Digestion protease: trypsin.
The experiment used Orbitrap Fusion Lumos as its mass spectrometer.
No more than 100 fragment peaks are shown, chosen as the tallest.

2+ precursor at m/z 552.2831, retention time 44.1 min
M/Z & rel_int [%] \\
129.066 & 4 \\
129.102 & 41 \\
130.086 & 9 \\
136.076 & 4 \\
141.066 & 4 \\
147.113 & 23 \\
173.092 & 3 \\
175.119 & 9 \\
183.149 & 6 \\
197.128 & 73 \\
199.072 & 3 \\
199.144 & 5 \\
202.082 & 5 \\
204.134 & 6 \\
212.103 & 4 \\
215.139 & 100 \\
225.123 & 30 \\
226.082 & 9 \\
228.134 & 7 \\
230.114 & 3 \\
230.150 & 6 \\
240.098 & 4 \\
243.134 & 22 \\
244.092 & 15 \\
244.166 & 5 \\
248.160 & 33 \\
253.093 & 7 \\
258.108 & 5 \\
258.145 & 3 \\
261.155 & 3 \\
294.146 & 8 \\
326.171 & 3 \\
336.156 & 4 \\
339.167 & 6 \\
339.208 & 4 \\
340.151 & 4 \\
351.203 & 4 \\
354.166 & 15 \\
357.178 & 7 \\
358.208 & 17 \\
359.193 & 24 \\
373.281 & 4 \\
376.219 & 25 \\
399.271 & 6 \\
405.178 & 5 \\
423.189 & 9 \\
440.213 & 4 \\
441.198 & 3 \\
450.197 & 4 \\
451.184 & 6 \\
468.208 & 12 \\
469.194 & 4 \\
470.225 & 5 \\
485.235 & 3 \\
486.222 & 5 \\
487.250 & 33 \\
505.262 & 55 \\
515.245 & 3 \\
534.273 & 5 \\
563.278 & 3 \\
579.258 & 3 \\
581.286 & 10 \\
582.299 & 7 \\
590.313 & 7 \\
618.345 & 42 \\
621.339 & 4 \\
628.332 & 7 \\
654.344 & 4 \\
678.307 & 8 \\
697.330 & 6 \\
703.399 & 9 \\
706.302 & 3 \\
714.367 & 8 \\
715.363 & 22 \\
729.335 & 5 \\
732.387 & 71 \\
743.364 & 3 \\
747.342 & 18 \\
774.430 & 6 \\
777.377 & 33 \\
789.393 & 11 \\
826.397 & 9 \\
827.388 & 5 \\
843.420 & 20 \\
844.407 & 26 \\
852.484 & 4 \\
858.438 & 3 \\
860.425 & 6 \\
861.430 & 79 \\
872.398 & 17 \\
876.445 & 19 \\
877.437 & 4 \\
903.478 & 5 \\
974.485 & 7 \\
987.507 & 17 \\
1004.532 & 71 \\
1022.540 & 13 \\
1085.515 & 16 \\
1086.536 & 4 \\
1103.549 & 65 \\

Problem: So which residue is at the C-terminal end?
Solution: K, that is, lysine.

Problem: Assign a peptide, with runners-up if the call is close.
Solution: ELENLEQTK
Confidence: confident, 99%
Runners-up: n/a

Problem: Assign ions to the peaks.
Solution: a2 (215.139); y7 (861.430); y6 (732.387); y4 (505.262); y5 (618.345); y1-H2O (129.102); y4-H2O (487.250); y2 (248.160); b2-H2O (225.123); y7-NH3 (844.407); y3 (376.219); y3-NH3 (359.193); y1 (147.113); y6-NH3 (715.363); b2 (243.134); y7-H2O (843.420); y3-H2O (358.208); b3-H2O (354.166); EN internal (244.092); b4-H2O (468.208); EN-H2O internal (226.082); y1-NH3 (130.086); LEN internal (357.178); NL internal (228.134); y2-H2O (230.150); LEN-H2O internal (339.167); b4 (486.222); EQ internal (258.108); b4-NH3 (469.194); EQ-H2O internal (240.098); QT-H2O internal (212.103); NLEQ internal (485.235); QT internal (230.114)

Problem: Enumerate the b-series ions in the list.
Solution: b2 and b4.